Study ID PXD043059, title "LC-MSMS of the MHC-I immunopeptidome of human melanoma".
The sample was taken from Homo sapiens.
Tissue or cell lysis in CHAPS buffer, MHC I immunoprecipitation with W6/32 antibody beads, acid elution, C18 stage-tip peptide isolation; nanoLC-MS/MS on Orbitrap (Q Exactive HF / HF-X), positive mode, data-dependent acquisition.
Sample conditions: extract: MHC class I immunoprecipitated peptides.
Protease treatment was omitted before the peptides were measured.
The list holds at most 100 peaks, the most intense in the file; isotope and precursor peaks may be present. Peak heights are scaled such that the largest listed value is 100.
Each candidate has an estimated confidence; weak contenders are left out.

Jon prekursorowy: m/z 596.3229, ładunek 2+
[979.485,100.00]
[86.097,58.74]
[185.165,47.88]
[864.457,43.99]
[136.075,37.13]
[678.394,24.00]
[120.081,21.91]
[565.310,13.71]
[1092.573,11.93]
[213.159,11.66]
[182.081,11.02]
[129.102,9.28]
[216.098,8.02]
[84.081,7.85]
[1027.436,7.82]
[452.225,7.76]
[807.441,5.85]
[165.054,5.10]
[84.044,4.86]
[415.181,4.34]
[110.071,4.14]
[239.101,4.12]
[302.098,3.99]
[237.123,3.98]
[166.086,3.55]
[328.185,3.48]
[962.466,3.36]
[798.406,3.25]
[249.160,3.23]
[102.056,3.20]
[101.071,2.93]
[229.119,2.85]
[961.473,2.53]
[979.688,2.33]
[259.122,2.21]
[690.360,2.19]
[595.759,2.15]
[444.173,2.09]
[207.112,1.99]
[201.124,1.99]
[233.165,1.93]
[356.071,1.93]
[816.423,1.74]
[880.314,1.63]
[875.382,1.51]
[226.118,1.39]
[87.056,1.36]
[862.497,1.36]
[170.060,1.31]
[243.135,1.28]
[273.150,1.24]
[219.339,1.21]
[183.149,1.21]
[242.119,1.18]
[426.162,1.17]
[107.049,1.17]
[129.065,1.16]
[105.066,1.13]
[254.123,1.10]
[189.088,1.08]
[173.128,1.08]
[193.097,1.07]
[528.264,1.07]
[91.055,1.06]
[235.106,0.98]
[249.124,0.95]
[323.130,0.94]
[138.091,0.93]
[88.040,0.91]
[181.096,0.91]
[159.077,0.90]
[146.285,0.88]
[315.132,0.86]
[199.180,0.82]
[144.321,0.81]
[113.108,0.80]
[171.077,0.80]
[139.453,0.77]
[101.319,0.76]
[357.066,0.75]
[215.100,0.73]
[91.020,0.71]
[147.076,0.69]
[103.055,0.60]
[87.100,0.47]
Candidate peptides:
- VLDGELLNRY	confident, 99%
Modified residues: none; Chemical formula: C53H86N14O17; Monoisotopic mass: 1190.6295 Da; Precursor mass error: +1.4 ppm; Explained intensity: 74%; From protein: Cleavage and polyadenylation specificity factor subunit 1 (CPSF1, Q10570); Position in protein: 1398-1407; Protein's organism: Homo sapiens; Residues the ladder does not order: N8-R9
Peak identities:
ion	m/z
imm E-H2O	84.044
imm L/I	86.097
imm N	87.056
imm L/I 13C	87.100
imm D	88.040
imm E	102.056
imm Y	136.075
y1	182.081
a2	185.165
internal-LD-CO	201.124
b2	213.159
internal-LD	229.119
internal-EL	243.135
internal-DGE	302.098
b3	328.185
internal-LDGE	415.181
y3	452.225
y4	565.310
y5	678.394
y6	807.441
y7	864.457
y8-H2O	961.473
y8-NH3	962.466
y8	979.485
y9	1092.573